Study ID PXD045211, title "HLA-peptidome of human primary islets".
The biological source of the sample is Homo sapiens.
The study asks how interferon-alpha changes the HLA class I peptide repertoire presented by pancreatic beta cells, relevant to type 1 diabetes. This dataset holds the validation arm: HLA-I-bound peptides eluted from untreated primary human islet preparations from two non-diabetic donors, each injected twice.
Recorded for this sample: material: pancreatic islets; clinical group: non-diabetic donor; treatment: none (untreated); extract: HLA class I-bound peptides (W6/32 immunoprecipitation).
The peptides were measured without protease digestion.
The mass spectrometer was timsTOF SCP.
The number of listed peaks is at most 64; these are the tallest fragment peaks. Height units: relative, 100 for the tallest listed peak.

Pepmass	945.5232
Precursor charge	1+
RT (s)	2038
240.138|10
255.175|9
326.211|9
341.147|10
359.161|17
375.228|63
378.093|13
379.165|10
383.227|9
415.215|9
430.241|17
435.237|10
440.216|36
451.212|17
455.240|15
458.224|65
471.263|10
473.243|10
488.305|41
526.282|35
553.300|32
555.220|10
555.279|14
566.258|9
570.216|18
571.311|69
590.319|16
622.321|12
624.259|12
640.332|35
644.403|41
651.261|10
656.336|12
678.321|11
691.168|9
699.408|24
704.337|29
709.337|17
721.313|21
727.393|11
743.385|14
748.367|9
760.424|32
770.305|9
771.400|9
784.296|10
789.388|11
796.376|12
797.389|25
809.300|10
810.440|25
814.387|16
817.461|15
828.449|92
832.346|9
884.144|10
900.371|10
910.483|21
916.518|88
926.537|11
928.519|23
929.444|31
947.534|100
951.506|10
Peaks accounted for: 828.449 (b8); 571.311 (b6); 458.224 (b5); 375.228 (y3); 644.403 (y6); 488.305 (y4); 440.216 (b5-H2O); 553.300 (b6-H2O); 810.440 (b8-H2O); 699.408 (b7); 928.519 (precursor-NH3); 359.161 (b4); 341.147 (b4-H2O)
Likeliest peptide: SVDGVIKEV
Confidence: very high, 99%
PTMs: none
Molecular formula: C41H72N10O15
Theoretical neutral mass: 944.5179 Da
Error: -2.0 ppm
Share of listed intensity explained: 38%
Backbone bonds with an ion: 6 of 8
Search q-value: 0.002
Measured neutral mass: 944.516 Da
Order not shown by the fragments: S1-D3